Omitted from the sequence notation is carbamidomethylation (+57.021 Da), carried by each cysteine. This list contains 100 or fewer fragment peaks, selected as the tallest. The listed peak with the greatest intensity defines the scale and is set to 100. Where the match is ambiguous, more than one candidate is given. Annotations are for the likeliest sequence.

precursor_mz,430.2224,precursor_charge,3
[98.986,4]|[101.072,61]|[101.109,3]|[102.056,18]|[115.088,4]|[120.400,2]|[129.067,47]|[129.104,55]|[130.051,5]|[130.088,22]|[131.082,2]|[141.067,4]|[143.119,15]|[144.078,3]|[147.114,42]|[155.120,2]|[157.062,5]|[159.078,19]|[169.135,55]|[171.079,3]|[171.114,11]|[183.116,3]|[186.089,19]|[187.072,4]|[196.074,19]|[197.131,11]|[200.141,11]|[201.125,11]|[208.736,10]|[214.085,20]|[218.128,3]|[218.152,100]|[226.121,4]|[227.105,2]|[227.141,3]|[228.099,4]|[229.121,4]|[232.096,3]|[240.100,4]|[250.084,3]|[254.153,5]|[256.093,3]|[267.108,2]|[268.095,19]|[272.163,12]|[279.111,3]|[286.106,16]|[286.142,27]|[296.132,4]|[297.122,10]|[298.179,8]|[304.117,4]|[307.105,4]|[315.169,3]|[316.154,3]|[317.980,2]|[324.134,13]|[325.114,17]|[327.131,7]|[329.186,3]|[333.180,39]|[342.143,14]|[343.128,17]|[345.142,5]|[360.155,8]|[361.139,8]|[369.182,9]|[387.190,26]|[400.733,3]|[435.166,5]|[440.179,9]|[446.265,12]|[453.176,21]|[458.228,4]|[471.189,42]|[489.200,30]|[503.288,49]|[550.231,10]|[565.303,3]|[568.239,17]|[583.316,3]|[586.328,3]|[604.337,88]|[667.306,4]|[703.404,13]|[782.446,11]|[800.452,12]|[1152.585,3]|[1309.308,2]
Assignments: -
First choice: unknown
Measured neutral mass: 1287.645 Da

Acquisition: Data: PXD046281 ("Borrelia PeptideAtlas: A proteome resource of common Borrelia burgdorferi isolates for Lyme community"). Species: Borreliella burgdorferi. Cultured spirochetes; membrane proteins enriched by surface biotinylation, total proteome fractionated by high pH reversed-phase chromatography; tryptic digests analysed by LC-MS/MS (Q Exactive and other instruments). Sample details: strain: B31; time: stationary phase; method: Q Exactive.